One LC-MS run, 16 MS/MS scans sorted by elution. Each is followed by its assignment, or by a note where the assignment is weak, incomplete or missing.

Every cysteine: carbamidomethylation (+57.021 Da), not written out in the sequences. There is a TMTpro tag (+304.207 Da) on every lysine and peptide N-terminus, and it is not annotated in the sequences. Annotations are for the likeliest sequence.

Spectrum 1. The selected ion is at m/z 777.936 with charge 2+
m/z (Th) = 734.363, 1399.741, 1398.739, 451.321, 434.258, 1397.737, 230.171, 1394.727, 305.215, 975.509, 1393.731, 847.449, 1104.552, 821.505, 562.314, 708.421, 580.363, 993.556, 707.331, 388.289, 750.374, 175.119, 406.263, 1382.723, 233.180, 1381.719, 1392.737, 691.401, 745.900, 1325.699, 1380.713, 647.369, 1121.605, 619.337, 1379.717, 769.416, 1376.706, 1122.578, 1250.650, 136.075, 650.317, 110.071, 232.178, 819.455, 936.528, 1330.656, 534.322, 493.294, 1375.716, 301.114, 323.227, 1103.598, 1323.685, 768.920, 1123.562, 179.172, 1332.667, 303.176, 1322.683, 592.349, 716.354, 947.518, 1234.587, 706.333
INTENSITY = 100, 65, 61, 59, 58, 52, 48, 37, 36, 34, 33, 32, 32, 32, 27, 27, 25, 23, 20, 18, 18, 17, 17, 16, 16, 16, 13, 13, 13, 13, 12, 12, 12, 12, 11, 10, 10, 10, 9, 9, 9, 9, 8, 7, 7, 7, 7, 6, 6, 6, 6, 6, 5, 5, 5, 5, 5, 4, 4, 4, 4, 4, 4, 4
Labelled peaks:
* 734.363 = b4
* 451.321 = y1
* 434.258 = b1
* 305.215 = whole tag
* 975.509 = b6
* 847.449 = b5
* 1104.552 = b7
* 821.505 = y4
* 562.314 = b2
* 708.421 = y3
* 580.363 = y2
* 993.556 = y6
* 406.263 = a1
* 691.401 = y3-NH3
* 1121.605 = y7
* 619.337 = b3
* 769.416 = prec-NH3^2
* 819.455 = a5
* 936.528 = y5
* 534.322 = a2
* 301.114 = internal-QGD
* 1103.598 = y7-H2O
* 716.354 = b4-H2O
* 947.518 = a6
First choice: EQGDLQEK
How sure: very strong

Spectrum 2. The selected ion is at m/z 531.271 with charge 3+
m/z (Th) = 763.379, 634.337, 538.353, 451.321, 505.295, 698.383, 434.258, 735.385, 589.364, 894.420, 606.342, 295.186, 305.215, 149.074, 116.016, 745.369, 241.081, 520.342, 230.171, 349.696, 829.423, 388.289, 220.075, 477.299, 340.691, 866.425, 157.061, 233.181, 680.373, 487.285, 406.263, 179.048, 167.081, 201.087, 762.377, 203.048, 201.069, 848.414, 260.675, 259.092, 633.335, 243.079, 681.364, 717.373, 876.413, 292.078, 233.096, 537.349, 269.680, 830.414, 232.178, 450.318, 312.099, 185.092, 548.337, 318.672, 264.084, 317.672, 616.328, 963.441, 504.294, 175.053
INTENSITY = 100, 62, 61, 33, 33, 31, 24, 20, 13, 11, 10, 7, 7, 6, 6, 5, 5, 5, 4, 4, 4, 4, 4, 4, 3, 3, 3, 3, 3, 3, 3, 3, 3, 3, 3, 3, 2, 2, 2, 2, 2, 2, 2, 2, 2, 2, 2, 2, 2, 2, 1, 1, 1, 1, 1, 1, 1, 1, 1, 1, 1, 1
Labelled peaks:
* 763.379 = b4
* 634.337 = b3
* 538.353 = y2
* 451.321 = y1
* 505.295 = b2
* 698.383 = y3
* 434.258 = b1
* 735.385 = a4
* 894.420 = b5
* 606.342 = a3
* 305.215 = whole tag
* 745.369 = b4-H2O
* 241.081 = internal-EE-H2O
* 520.342 = y2-H2O
* 349.696 = y3^2
* 829.423 = y4
* 477.299 = a2
* 340.691 = y3-H2O^2
* 866.425 = a5
* 680.373 = y3-H2O
* 487.285 = b2-H2O
* 406.263 = a1
* 201.087 = internal-AE
* 260.675 = y2-H2O^2
* 259.092 = internal-EE
* 876.413 = b5-H2O
* 292.078 = internal-MC
* 269.680 = y2^2
* 264.084 = internal-MC-CO
* 616.328 = b3-H2O
First choice: EAEEMCSK
How sure: very strong

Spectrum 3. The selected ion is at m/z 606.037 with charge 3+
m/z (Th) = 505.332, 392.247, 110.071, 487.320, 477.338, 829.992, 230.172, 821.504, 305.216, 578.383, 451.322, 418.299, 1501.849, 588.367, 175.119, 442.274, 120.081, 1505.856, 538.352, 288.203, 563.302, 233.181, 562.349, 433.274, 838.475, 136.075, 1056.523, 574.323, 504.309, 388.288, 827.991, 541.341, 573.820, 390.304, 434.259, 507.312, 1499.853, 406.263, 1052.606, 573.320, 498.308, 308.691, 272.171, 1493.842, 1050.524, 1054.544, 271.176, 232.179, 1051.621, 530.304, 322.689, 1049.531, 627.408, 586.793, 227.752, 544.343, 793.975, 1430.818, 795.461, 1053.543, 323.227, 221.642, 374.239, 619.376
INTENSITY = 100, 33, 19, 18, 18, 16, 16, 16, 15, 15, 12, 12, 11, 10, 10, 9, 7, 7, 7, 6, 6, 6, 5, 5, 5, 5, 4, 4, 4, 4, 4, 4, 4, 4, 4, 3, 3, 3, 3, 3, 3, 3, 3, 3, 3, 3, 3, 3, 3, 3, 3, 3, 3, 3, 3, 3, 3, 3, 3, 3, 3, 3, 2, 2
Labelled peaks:
* 821.504 = y5
* 305.216 = whole tag
* 451.322 = y1
* 538.352 = y2
* 563.302 = b2
* 434.259 = b1
* 406.263 = a1
* 498.308 = b3^2
* 627.408 = y6^2
First choice: EEKPSVSK
How sure: strong

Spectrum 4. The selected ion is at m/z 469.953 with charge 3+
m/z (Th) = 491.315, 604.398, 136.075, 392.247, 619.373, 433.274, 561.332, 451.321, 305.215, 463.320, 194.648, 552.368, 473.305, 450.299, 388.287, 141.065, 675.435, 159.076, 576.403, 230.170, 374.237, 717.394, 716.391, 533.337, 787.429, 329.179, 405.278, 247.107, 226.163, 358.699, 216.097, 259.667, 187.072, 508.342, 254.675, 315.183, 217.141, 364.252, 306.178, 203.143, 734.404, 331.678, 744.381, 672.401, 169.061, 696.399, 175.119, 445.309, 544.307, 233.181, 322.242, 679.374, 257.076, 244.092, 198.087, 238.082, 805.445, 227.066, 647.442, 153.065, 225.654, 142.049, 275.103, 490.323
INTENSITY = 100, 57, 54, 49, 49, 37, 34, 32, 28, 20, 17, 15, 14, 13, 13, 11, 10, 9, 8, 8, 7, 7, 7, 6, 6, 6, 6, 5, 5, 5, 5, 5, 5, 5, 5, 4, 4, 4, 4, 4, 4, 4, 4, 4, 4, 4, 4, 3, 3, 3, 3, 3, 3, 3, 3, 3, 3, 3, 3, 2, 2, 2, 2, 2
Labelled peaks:
* 433.274 = b1
* 451.321 = y1
* 305.215 = whole tag
* 675.435 = y3-NH3
* 716.391 = b4
* 405.278 = a1
* 226.163 = y1^2
First choice: QPADQLK
How sure: moderate

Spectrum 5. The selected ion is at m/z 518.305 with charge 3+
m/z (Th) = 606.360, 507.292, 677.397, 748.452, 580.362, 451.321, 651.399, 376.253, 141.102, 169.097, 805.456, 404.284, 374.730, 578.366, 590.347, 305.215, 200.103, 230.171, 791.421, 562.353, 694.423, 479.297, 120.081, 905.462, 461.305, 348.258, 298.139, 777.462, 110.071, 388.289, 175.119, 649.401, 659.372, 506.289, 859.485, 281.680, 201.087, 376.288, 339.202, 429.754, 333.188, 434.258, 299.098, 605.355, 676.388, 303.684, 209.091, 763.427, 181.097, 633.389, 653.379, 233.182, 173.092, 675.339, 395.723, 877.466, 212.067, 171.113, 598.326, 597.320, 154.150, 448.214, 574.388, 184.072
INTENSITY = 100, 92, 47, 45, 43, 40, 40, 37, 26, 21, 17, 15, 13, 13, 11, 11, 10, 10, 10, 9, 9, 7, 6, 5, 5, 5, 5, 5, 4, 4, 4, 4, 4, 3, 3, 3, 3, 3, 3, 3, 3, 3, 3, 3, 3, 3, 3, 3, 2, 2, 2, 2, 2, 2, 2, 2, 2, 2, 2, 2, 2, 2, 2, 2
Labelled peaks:
* 606.360 = b3
* 507.292 = b2
* 677.397 = b4
* 748.452 = y4
* 580.362 = y2
* 451.321 = y1
* 651.399 = y3
* 376.253 = b1
* 141.102 = internal-PA-CO
* 169.097 = internal-PA
* 805.456 = b5
* 374.730 = y4^2
* 578.366 = a3
* 305.215 = whole tag
* 200.103 = internal-AQ
* 562.353 = y2-H2O
* 479.297 = a2
* 348.258 = a1
* 298.139 = internal-PAE
* 777.462 = a5
* 649.401 = a4
* 859.485 = y5-NH3
* 281.680 = y2-H2O^2
* 201.087 = internal-AE
* 429.754 = y5-H2O^2
* 633.389 = y3-H2O
* 173.092 = internal-AE-CO
* 171.113 = internal-VA
First choice: AMVAQPAEK
How sure: very strong

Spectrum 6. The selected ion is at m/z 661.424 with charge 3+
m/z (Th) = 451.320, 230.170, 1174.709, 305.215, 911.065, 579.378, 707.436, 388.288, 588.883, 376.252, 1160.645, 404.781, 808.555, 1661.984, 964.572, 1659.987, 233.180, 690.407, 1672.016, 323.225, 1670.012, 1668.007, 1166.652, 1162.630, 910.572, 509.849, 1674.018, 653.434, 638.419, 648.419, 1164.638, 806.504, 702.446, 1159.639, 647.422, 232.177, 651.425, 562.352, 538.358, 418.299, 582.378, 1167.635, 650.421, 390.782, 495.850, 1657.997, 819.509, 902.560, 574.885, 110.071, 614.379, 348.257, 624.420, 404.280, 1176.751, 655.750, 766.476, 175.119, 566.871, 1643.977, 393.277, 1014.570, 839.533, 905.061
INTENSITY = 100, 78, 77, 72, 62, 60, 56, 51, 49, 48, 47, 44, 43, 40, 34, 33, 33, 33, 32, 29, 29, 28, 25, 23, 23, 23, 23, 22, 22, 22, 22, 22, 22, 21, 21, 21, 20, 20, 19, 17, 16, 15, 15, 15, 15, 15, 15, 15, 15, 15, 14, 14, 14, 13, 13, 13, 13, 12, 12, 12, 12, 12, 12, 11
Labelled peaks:
* 451.320 = y1
* 1174.709 = y8
* 305.215 = whole tag
* 579.378 = y2
* 707.436 = y3
* 588.883 = b6^2
* 376.252 = b1
* 404.781 = b2^2
* 808.555 = b2
* 964.572 = y6
* 690.407 = y3-NH3
* 509.849 = b4^2
* 638.419 = b7^2
* 806.504 = y4
* 702.446 = b8^2
* 562.352 = y2-NH3
* 538.358 = b5^2
* 348.257 = a1
* 1176.751 = b6
* 655.750 = prec-NH3^3
* 766.476 = b9^2
First choice: AKPLGTVQQK
How sure: very strong

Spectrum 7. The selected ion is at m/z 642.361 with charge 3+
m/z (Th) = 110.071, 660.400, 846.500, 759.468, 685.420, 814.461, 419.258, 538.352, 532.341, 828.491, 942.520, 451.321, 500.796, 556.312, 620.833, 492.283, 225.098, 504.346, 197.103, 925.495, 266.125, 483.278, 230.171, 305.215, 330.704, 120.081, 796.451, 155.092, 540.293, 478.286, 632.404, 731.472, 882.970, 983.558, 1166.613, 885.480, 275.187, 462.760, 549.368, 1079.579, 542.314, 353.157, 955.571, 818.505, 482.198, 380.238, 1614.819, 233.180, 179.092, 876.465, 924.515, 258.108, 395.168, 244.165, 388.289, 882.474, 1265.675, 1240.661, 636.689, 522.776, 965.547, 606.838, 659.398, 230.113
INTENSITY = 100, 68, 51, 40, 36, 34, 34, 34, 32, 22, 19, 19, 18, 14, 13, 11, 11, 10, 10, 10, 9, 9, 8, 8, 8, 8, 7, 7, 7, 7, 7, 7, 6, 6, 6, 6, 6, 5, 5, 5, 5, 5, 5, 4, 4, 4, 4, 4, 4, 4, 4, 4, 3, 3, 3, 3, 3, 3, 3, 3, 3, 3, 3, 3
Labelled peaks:
* 110.071 = H immonium
* 660.400 = b3
* 846.500 = b5
* 759.468 = b4
* 685.420 = y3
* 814.461 = y4
* 419.258 = b1
* 538.352 = y2
* 532.341 = b2
* 828.491 = b5-H2O
* 942.520 = y5
* 451.321 = y1
* 556.312 = b7^2
* 620.833 = b8^2
* 492.283 = b6^2
* 225.098 = internal-SH
* 504.346 = a2
* 197.103 = internal-SH-CO
* 925.495 = y5-NH3
* 266.125 = internal-HQ
* 483.278 = b6-H2O^2
* 305.215 = whole tag
* 120.081 = F immonium
* 796.451 = y4-H2O
* 540.293 = y6^2
* 632.404 = a3
* 731.472 = a4
* 983.558 = b6
* 1166.613 = y7
* 462.760 = y5-H2O^2
* 1079.579 = y6
* 353.157 = internal-SHQ
* 818.505 = a5
* 482.198 = internal-SHQE
* 924.515 = y5-H2O
* 258.108 = internal-QE
* 395.168 = internal-HQE
* 1265.675 = y8
* 1240.661 = b8
* 636.689 = prec-NH3^3
* 965.547 = b6-H2O
* 230.113 = internal-QE-CO
First choice: NIQVSHQEFSK
How sure: very strong

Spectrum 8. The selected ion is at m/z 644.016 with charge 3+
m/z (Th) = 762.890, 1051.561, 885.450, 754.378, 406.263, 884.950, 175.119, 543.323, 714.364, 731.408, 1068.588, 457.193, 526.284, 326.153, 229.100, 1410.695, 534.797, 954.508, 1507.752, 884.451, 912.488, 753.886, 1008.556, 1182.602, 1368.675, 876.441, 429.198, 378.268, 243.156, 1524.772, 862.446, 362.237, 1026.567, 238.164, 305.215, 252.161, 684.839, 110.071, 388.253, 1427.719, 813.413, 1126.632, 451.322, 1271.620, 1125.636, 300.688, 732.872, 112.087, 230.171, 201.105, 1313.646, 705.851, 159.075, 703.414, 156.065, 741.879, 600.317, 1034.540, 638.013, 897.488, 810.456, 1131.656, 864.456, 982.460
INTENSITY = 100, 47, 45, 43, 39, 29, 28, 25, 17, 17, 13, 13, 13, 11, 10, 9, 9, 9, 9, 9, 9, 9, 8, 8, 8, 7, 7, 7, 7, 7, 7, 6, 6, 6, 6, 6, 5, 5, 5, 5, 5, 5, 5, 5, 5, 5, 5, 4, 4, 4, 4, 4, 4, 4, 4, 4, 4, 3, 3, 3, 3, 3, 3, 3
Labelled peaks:
* 762.890 = y14^2
* 1051.561 = y10-NH3
* 754.378 = y14-NH3^2
* 406.263 = b1
* 175.119 = y1
* 543.323 = y5
* 714.364 = y13^2
* 731.408 = b4
* 1068.588 = y10
* 457.193 = internal-PPMM
* 526.284 = y10-NH3^2
* 326.153 = internal-PPM
* 229.100 = internal-PM
* 1410.695 = y13-NH3
* 534.797 = y10^2
* 954.508 = y9-NH3
* 1507.752 = y14-NH3
* 753.886 = y14-H2O^2
* 1182.602 = y11-NH3
* 378.268 = a1
* 1524.772 = y14
* 862.446 = b5
* 305.215 = whole tag
* 1427.719 = y13
* 112.087 = R-NH3 immonium
* 201.105 = internal-PM-CO
* 1313.646 = y12-NH3
* 705.851 = y13-NH3^2
* 159.075 = internal-SA
* 703.414 = a4
* 600.317 = y11^2
* 638.013 = prec-H2O^3
* 897.488 = y8-NH3
* 810.456 = y7-NH3
First choice: TPPMMPGSQRPLSAR
How sure: strong

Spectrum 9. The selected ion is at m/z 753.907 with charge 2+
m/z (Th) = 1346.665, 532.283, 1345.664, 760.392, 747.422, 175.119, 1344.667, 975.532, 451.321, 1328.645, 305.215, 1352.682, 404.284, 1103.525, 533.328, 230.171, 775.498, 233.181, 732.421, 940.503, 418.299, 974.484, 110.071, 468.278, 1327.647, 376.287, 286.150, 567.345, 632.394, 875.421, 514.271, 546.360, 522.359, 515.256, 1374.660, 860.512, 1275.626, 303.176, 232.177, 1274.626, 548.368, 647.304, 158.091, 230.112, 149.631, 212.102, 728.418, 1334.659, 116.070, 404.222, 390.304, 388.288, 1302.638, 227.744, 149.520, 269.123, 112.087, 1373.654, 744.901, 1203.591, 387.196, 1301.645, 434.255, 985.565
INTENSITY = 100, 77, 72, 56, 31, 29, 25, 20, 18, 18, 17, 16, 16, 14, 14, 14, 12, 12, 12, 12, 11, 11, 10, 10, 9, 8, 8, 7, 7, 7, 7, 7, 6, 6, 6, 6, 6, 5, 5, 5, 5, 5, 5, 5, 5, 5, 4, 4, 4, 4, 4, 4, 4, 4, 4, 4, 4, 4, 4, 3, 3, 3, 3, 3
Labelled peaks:
* 532.283 = y4
* 760.392 = y6
* 747.422 = b4
* 175.119 = y1
* 975.532 = b6
* 305.215 = whole tag
* 404.284 = b1
* 1103.525 = y9
* 533.328 = b2
* 974.484 = y8
* 376.287 = a1
* 286.150 = y2-NH3
* 632.394 = b3
* 875.421 = y7
* 514.271 = y4-H2O
* 515.256 = y4-NH3
* 860.512 = b5
* 303.176 = y2
* 647.304 = y5
* 158.091 = y1-NH3
* 230.112 = internal-QT
* 212.102 = internal-QT-H2O
* 404.222 = y3
* 112.087 = R-NH3 immonium
* 744.901 = prec-H2O^2
* 387.196 = y3-NH3
First choice: VEVDLDQTQR
How sure: very strong

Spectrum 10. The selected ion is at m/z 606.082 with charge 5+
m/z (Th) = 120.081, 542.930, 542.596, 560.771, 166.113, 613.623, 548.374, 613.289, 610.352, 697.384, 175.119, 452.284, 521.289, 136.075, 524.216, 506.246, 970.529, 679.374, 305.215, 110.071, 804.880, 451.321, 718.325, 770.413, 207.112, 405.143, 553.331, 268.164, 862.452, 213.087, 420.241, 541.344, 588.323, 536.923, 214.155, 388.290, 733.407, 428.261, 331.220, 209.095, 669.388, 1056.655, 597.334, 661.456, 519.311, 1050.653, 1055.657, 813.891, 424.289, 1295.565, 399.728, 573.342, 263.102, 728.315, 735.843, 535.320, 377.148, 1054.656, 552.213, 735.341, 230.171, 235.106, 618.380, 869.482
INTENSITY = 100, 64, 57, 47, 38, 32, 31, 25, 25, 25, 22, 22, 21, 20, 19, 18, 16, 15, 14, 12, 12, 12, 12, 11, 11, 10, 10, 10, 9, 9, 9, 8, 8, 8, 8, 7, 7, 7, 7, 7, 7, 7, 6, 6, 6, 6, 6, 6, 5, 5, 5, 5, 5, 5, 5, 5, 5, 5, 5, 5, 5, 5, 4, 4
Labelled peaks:
* 120.081 = F immonium
* 542.930 = y13^3 M+1
* 542.596 = y13^3
* 560.771 = y9^2
* 166.113 = y2^2
* 613.623 = y15^3 M+1
* 613.289 = y15^3
* 610.352 = b3
* 697.384 = b4
* 175.119 = y1
* 452.284 = b1
* 136.075 = Y immonium
* 506.246 = internal-DPHR
* 679.374 = b4-H2O
* 305.215 = whole tag
* 110.071 = H immonium
* 804.880 = y13-NH3^2
* 718.325 = internal-PDPHRD
* 207.112 = internal-SF-CO
* 553.331 = b2
* 213.087 = internal-DP
* 331.220 = y2
* 669.388 = a4
* 424.289 = a1
* 263.102 = internal-FD
* 728.315 = y18^3
* 535.320 = b2-H2O
* 235.106 = internal-SF
First choice: FTGSFDDDPDPHRDPYGEEVDRR
How sure: strong

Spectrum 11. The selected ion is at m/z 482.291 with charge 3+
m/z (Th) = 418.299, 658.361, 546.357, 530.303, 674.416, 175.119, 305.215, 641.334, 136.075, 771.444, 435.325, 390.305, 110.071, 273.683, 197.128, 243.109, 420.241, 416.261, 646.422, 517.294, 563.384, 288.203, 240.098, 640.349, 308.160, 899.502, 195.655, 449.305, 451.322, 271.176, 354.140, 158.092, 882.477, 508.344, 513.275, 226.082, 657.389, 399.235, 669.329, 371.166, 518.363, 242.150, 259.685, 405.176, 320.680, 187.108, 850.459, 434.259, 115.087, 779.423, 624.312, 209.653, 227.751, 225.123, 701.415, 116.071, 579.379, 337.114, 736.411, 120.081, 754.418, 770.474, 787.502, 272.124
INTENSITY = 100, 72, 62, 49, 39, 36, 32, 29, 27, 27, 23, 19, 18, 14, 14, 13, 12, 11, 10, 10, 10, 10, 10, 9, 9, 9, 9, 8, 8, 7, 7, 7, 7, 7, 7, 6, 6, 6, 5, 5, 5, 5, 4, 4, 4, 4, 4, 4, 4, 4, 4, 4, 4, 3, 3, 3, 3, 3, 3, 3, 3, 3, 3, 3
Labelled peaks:
* 418.299 = b1
* 658.361 = y5
* 546.357 = b2
* 530.303 = y4
* 674.416 = b3
* 175.119 = y1
* 305.215 = whole tag
* 641.334 = y5-NH3
* 771.444 = y6
* 390.305 = a1
* 243.109 = internal-QN
* 416.261 = y3
* 646.422 = a3
* 288.203 = y2
* 899.502 = y7
* 271.176 = y2-NH3
* 158.092 = y1-NH3
* 882.477 = y7-NH3
* 513.275 = y4-NH3
* 657.389 = b3-NH3
* 399.235 = y3-NH3
* 371.166 = internal-QNQ
* 518.363 = a2
* 242.150 = internal-QL
* 754.418 = y6-NH3
* 770.474 = b4-NH3
* 787.502 = b4
First choice: LQQLQNQIR
How sure: very strong

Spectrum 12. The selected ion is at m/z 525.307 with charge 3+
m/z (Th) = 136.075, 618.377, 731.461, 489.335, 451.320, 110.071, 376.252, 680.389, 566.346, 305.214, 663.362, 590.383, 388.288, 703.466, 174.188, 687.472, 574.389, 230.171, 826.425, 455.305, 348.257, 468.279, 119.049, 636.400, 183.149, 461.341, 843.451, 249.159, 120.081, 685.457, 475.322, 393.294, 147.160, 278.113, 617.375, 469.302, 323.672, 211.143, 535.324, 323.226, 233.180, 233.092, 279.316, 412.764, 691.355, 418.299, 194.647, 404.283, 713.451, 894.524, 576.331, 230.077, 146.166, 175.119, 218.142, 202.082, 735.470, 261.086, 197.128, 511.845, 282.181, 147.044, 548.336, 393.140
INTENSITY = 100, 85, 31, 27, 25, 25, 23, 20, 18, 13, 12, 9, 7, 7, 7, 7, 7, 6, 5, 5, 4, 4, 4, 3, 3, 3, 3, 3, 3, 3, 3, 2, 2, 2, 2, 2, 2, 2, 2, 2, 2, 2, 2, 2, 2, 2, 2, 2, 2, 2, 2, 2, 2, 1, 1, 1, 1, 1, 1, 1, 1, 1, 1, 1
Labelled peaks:
* 136.075 = Y immonium
* 618.377 = b3
* 731.461 = b4
* 489.335 = b2
* 451.320 = y1
* 376.252 = b1
* 680.389 = y3
* 566.346 = y2
* 305.214 = whole tag
* 663.362 = y3-NH3
* 590.383 = a3
* 703.466 = a4
* 826.425 = y4-NH3
* 348.257 = a1
* 461.341 = a2
* 843.451 = y4
* 278.113 = internal-YN
* 713.451 = b4-H2O
* 894.524 = b5
* 230.077 = internal-ND
* 202.082 = internal-ND-CO
* 548.336 = y2-H2O
* 393.140 = internal-YND
First choice: AIELYNDK
How sure: very strong

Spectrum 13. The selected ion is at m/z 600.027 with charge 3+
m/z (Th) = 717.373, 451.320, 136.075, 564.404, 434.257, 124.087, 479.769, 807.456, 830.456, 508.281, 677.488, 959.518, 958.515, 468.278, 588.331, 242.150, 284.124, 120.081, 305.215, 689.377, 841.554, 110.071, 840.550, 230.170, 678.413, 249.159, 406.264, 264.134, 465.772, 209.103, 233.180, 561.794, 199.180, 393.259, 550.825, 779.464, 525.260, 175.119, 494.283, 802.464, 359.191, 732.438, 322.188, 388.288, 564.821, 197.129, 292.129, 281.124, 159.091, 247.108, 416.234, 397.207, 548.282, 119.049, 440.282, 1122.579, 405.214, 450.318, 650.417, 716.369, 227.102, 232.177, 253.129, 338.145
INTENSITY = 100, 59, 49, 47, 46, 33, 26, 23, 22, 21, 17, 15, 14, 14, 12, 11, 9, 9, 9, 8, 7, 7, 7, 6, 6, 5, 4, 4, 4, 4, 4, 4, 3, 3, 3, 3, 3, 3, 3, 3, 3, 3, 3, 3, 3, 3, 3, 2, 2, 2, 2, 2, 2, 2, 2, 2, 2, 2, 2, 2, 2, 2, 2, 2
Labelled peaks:
* 717.373 = b4
* 451.320 = y1
* 136.075 = Y immonium
* 564.404 = y2
* 434.257 = b1
* 830.456 = b5
* 677.488 = y3
* 959.518 = b6 M+1
* 958.515 = b6
* 588.331 = b3
* 242.150 = internal-IQ
* 284.124 = internal-PGE
* 305.215 = whole tag
* 689.377 = a4
* 841.554 = y4 M+1
* 840.550 = y4
* 406.264 = a1
* 264.134 = internal-QY-CO
* 802.464 = a5
* 292.129 = internal-QY
* 397.207 = internal-PGEI
* 405.214 = internal-IQY
First choice: EPGEIQYLIK
How sure: very strong

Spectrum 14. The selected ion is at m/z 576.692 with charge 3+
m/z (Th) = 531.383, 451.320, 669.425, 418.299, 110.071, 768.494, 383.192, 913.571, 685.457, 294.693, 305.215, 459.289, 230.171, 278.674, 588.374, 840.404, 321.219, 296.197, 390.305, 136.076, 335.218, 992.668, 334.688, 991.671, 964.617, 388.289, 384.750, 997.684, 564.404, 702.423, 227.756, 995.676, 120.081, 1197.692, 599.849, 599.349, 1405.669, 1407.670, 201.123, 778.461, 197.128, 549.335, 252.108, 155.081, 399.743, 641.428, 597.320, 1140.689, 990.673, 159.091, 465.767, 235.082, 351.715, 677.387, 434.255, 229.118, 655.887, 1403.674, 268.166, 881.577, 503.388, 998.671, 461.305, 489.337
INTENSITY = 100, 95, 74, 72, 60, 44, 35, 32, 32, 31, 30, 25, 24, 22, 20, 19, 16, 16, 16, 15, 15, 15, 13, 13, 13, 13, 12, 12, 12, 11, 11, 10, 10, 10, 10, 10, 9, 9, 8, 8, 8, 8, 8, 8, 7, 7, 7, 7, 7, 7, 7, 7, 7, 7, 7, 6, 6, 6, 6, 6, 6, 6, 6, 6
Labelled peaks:
* 531.383 = b2
* 451.320 = y1
* 418.299 = b1
* 110.071 = H immonium
* 383.192 = internal-PGLD
* 913.571 = b6
* 685.457 = b4
* 294.693 = y2^2
* 305.215 = whole tag
* 588.374 = y2
* 390.305 = a1
* 702.423 = y3
* 1197.692 = y8
* 599.849 = y8^2 M+1
* 599.349 = y8^2
* 201.123 = internal-LD-CO
* 252.108 = internal-NH
* 155.081 = internal-PG
* 399.743 = y4-NH3^2
* 1140.689 = b8
* 465.767 = y5^2
* 351.715 = y3^2
* 229.118 = internal-LD
* 655.887 = y9^2
* 268.166 = internal-LPG
* 503.388 = a2
First choice: LLPGLDLNHK
How sure: very strong

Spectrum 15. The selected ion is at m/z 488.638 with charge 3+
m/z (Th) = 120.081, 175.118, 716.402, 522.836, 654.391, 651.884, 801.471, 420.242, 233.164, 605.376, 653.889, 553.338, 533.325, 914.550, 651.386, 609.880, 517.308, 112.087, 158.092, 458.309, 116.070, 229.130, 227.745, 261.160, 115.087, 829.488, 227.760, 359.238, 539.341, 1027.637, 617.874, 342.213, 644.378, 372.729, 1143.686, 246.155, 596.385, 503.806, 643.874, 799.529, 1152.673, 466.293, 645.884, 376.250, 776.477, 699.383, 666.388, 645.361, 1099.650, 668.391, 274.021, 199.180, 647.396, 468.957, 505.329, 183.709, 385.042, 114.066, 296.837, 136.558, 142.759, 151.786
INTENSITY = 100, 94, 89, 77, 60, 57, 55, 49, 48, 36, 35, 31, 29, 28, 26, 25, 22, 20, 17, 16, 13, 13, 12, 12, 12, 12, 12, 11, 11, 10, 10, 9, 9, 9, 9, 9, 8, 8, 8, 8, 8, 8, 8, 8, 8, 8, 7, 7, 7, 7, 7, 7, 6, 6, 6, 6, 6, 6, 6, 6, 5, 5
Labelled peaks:
* 120.081 = F immonium
* 175.118 = y1
* 522.836 = y9^2
* 801.471 = y7-NH3
* 420.242 = b1
* 605.376 = y5
* 553.338 = b7^2
* 533.325 = b2
* 914.550 = y8-NH3
* 609.880 = b8^2
* 112.087 = R-NH3 immonium
* 158.092 = y1-NH3
* 458.309 = y4
* 229.130 = y2-NH3
* 359.238 = y3
* 1027.637 = y9-NH3
* 342.213 = y3-NH3
* 372.729 = y6-NH3^2
* 246.155 = y2
* 503.806 = b6^2
* 466.293 = y8^2
* 505.329 = a2
First choice: DLLGRFVLAR
How sure: very strong

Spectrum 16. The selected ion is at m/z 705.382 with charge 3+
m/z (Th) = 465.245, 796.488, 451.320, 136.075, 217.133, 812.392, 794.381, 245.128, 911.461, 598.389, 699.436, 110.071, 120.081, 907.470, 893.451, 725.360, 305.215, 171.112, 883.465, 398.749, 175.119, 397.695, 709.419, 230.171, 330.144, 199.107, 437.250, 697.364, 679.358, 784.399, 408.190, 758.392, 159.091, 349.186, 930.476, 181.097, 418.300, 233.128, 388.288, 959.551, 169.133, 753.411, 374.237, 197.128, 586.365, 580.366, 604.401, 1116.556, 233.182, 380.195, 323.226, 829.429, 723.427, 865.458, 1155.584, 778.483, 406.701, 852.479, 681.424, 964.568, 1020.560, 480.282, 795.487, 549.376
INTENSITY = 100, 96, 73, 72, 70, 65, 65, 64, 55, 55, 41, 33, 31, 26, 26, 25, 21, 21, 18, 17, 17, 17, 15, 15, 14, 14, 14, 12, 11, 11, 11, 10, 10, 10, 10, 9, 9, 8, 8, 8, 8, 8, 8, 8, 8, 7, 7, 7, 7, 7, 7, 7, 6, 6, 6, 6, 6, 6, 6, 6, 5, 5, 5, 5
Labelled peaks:
* 465.245 = b1
* 796.488 = y4
* 451.320 = y1
* 136.075 = Y immonium
* 217.133 = internal-PF-CO
* 812.392 = b4
* 794.381 = b4-H2O
* 245.128 = internal-PF
* 911.461 = b5
* 598.389 = y2
* 699.436 = y3
* 120.081 = F immonium
* 893.451 = b5-H2O
* 725.360 = b3
* 305.215 = whole tag
* 171.112 = internal-PT-CO
* 883.465 = a5
* 398.749 = y4^2
* 199.107 = internal-PT
* 437.250 = a1
* 697.364 = a3
* 784.399 = a4
* 408.190 = internal-PFY
* 181.097 = internal-PT-H2O
* 959.551 = y5
* 169.133 = internal-VP-CO
* 197.128 = internal-VP
* 1155.584 = b7
* 778.483 = y4-H2O
* 681.424 = y3-H2O
* 480.282 = y5^2
First choice: CPYSVPFYPTFK
How sure: very strong

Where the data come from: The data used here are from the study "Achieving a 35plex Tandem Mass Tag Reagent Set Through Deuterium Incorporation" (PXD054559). The sample derives from Homo sapiens. Peptides were produced with trypsin as the protease. Frag. method: HCD.